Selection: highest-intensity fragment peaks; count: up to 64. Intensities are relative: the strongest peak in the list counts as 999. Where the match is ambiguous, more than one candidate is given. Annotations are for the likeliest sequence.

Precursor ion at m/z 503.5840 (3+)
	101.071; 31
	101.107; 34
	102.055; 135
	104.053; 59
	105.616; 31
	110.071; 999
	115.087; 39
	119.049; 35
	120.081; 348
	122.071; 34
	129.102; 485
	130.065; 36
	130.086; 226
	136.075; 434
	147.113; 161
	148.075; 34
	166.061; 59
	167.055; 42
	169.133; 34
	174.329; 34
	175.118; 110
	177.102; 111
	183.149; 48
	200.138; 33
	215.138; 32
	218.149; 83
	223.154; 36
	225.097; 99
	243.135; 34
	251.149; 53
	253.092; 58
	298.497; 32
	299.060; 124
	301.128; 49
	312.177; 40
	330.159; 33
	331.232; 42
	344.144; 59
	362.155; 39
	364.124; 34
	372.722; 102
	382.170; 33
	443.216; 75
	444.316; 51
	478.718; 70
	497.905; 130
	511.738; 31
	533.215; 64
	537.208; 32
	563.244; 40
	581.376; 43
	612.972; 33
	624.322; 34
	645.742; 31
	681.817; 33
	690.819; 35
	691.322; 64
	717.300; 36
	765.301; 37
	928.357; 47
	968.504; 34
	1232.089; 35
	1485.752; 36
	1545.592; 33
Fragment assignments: 147.113 y1+ +K; 218.149 y2+ +A; 331.232 y3+ +I; 444.316 y4+ +L; 581.376 y5+ +H; 372.722 y6++ +Y; 690.819 y12++; 563.244 b5+; 765.301 b7+ +SD; 928.357 b8+ +Y; 533.215 b9++ +H; 681.817 b12++ +LIA; 129.102 y1-H2O+; 130.086 y1-NH3+; 200.138 y2-H2O+; 101.107 a1+; 497.905 precursor-NH3+++; 223.154 int(HL-CO); 251.149 int(HL); 301.128 int(YH); 110.071 Imm-H; 120.081 Imm-F; 136.075 Imm-Y
Potential peptides:
1. KGFDDSDYHLIAK [secure]
Formula: C68H101N17O22
Calculated mass: 1507.7307 Da
Precursor error: -0.4 ppm
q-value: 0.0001
Neutral mass: 1507.730 Da
Order taken from the database: G2-D5, S6-D7

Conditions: Taxon: Brugia malayi. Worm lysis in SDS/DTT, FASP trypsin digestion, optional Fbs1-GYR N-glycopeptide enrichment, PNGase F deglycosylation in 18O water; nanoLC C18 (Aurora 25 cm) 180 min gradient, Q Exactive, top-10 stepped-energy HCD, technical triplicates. Experimental condition: material: whole worms; time: adult male; treatment: PNGase F deglycosylation in 18O water; extract: total tryptic peptides (no enrichment). The peptides come from proteins digested with trypsin. MS/MS acquired on Q Exactive.